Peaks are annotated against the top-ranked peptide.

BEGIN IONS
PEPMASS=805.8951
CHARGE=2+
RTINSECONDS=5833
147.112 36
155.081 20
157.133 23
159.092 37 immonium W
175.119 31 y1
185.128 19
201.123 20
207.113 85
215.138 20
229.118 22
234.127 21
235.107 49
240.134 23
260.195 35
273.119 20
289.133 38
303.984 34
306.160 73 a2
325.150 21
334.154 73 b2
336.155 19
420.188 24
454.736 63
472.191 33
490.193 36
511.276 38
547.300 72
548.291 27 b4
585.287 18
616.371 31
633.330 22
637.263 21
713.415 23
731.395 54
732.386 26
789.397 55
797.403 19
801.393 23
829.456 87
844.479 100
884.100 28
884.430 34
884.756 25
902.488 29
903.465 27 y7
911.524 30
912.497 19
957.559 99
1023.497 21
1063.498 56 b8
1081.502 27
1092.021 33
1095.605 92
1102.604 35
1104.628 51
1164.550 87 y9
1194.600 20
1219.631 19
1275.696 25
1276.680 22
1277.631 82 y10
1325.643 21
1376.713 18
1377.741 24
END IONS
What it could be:
1. WFITC[+57.0215]VQQPEFR (99%)
PTMs: carbamidomethylation on C5; Precursor mass error: +2.8 ppm; Matched intensity: 20%; Backbone bonds with an ion: 6 of 11; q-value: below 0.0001; Species: Bos taurus; Precursor neutral mass: 1609.776 Da

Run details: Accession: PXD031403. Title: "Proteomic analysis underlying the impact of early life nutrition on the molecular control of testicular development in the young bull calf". The specimen is from Bos taurus. Conditions of this sample: material: testes parenchyma. The sample was digested using trypsin. Spectra from Q Exactive, fragmentation method HCD.